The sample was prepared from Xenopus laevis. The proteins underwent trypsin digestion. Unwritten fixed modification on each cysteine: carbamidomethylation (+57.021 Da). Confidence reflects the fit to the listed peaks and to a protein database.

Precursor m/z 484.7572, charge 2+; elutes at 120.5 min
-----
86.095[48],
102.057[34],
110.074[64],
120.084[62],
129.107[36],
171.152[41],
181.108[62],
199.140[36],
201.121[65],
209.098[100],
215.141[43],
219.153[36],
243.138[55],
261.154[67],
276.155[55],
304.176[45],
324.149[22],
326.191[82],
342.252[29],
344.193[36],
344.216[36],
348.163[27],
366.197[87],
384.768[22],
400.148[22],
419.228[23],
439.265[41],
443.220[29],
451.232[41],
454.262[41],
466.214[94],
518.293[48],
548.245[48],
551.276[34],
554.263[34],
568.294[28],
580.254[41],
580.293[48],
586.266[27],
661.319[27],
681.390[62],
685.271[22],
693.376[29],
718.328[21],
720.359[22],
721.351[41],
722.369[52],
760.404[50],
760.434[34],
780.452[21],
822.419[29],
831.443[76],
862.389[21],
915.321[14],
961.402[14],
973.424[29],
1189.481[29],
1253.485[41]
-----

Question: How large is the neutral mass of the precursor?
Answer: 967.500 Da = 2 × (m/z − 1.00728).

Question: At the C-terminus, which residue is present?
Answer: That is lysine (K).

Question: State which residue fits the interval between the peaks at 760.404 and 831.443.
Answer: The interval measures 71.039 and matches alanine (A), residue mass 71.037.

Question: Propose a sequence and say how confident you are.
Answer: HAIEELEK
Confidence: 0.99

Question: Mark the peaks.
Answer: 209.098: b2, 831.443: y7, 110.074: imm H, 181.108: a2, 276.155: y2, 760.404: y6, 518.293: y4, 86.095: imm L/I, 304.176: b3-18, 451.232: b4, 580.254: b5, 102.057: imm E, 693.376: b6, 822.419: b7, 443.220: int. AIEE

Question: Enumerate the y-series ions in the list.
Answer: y2, y4, y6 and y7.

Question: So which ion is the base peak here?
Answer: The ion at m/z 209.098 is b2, corresponding to the first 2 residues (HA), charge 1+.